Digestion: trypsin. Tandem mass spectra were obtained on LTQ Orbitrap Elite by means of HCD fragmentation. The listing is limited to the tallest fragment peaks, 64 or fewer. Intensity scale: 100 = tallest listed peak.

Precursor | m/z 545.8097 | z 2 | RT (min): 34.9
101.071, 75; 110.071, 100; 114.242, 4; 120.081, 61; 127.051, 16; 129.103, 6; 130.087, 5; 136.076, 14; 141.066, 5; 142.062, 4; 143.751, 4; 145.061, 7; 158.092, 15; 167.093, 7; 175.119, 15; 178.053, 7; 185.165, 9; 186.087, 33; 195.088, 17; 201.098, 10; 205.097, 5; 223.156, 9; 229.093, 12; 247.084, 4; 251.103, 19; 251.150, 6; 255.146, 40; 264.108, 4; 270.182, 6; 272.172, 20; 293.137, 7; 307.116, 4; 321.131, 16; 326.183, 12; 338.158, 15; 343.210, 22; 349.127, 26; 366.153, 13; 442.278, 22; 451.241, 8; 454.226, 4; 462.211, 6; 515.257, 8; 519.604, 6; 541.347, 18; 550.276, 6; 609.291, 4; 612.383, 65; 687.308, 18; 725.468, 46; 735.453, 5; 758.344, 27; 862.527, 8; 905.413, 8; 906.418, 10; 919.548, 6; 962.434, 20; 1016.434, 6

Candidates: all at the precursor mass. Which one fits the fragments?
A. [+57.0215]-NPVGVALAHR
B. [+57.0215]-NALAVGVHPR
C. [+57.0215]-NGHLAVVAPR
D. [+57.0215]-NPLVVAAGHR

C, namely [+57.0215]-NGHLAVVAPR. Matched b and y ions: 2 for A, 3 for B, 12 for C and 2 for D.

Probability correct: 0.90
Annotation: imm(H) (110.071) | y1-NH3 (158.092) | internal GH-CO (167.093) | y1 (175.119) | internal GH (195.088) | a2 (201.098) | internal HL-CO (223.156) | b2 (229.093) | internal HL (251.150) | y2-NH3 (255.146) | internal AVV (270.182) | y2 (272.172) | y3-NH3 (326.183) | a3 (338.158) | y3 (343.210) | b3-NH3 (349.127) | b3 (366.153) | y4 (442.278) | b4-NH3 (462.211) | y5 (541.347) | b5 (550.276) | y6 (612.383) | y7 (725.468) | y8 (862.527) | y9 (919.548)